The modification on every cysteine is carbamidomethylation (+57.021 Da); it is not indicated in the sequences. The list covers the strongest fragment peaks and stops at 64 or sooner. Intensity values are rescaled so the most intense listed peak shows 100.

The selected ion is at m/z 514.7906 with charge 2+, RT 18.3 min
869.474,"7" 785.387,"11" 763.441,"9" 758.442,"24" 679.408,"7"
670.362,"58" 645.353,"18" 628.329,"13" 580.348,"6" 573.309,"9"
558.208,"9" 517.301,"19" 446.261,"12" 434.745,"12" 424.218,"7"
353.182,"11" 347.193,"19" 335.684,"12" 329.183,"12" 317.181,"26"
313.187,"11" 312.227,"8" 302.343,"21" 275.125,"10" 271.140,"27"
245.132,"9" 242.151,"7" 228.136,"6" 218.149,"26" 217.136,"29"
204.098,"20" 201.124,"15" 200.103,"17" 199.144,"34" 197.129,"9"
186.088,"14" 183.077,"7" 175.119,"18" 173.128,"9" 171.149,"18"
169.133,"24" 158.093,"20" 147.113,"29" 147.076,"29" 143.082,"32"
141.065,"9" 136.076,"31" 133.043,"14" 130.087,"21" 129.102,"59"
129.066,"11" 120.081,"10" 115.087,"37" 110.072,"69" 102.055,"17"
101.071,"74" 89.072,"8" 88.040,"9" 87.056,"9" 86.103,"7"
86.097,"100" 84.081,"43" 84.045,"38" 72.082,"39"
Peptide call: AAQLQAVEAK
Assignment confidence: 99%
Mods: none
Theoretical neutral mass: 1027.5662 Da
Mass error: +0.4 ppm
Share of listed intensity explained: 52%
Cleavages seen: 8 of 9
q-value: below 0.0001
Observed mass: 1027.567 Da
Residues whose order the peaks leave open: none
Peak assignments: 147.113 is y1; 218.149 is y2; 347.193 is y3; 446.261 is y4; 517.301 is y5; 645.353 is y6; 758.442 is y7; 143.082 is b2; 271.140 is b3; 129.102 is y1-H2O; 130.087 is y1-NH3; 201.124 is y2-NH3; 329.183 is y3-H2O; 628.329 is y6-NH3; 869.474 is y8-NH3; 434.745 is y8-H2O^2; 115.087 is a2; 313.187 is internal-AQL; 72.082 is V immonium; 84.045 is E-H2O immonium; 84.081 is K-NH3 immonium; 86.097 is L/I immonium; 101.071 is Q immonium; 102.055 is E immonium

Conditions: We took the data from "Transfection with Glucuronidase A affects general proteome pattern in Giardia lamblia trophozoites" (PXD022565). The sample was obtained from Giardia duodenalis assemblage B. The study tests how stable transfection with a plasmid expressing a foreign gene (E. coli glucuronidase A, GusA, with a puromycin resistance marker) changes the whole proteome of Giardia lamblia WBC6 trophozoites. Untransfected and GusA-transfected trophozoites were compared by label-free shotgun proteomics with three biological replicates each and three repeat injections. Recorded for this sample: strain: WBC6; material: trophozoites; genotype: wild type (untransfected); medium: modified TYI-S-33. Proteins were subjected to digestion with trypsin. Precursors were fragmented using HCD; instrument: Q Exactive HF.